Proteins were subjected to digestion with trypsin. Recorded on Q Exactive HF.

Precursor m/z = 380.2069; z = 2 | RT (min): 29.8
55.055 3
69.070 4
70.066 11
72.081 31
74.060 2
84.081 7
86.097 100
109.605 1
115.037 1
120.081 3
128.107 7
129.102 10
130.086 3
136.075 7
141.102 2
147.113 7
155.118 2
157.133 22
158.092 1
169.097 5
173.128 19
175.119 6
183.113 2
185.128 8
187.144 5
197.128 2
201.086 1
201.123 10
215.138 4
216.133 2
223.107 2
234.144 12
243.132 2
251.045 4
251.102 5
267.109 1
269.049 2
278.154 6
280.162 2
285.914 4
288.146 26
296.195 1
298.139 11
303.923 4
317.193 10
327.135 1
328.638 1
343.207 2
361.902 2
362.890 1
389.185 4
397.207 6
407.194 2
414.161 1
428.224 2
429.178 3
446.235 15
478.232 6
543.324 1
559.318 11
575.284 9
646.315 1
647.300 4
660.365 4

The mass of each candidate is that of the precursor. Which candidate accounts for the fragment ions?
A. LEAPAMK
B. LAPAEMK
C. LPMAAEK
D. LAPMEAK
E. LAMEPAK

Best fit: B

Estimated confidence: high, 99%
Ions assigned: P immonium (70.066); K-NH3 immonium (84.081); L/I immonium (86.097); y1-H2O (129.102); y1-NH3 (130.086); internal AP-CO (141.102); y1 (147.113); a2 (157.133); internal AP (169.097); b2 (185.128); internal AE (201.086); y2 (278.154); y5^2 (288.146); internal PAE (298.139); y3-H2O (389.185); y3 (407.194); internal PAEM (429.178); y4 (478.232); y5 (575.284); y6 (646.315)
Looks chimeric with: VTIEAAR (2+, m/z 380.22): y1 (175.119); b2 (201.123); y3 (317.193); y4 (446.235); y5 (559.318); y6 (660.365)